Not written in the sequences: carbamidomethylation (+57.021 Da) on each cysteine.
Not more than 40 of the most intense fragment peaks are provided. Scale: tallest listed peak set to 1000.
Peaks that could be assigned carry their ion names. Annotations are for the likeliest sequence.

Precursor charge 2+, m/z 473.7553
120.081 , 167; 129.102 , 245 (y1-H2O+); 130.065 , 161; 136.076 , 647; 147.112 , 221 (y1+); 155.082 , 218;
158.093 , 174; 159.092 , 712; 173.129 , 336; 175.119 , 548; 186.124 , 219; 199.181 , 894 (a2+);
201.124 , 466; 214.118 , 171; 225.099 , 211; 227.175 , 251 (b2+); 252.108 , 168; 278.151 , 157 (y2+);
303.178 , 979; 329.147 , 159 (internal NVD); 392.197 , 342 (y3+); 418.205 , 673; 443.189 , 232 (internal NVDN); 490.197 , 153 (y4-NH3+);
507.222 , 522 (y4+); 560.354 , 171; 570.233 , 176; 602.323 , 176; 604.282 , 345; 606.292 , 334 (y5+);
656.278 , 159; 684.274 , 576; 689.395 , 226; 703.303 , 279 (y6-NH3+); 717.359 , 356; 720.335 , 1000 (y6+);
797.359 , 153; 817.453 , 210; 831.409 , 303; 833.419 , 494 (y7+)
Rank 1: ILNVDNMK
Est. probability: 99%
Other contenders: none
Modified residues: none; Precursor error: +0.7 ppm; Matched intensity: 38%; Bond coverage: 7 of 7; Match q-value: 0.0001; Precursor neutral mass: 945.496 Da; Residues the ladder does not order: none

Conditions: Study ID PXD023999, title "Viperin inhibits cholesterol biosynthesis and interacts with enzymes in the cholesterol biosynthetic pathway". Biological source: Homo sapiens. The sample: strain: HEK293T; material: cells; genotype: 3x-FLAG-viperin overexpression; treatment: anti-FLAG pull-down; extract: anti-FLAG immunoprecipitation. Enzymatic digestion was performed using trypsin. Tandem mass spectra were obtained on Orbitrap Fusion by means of HCD fragmentation.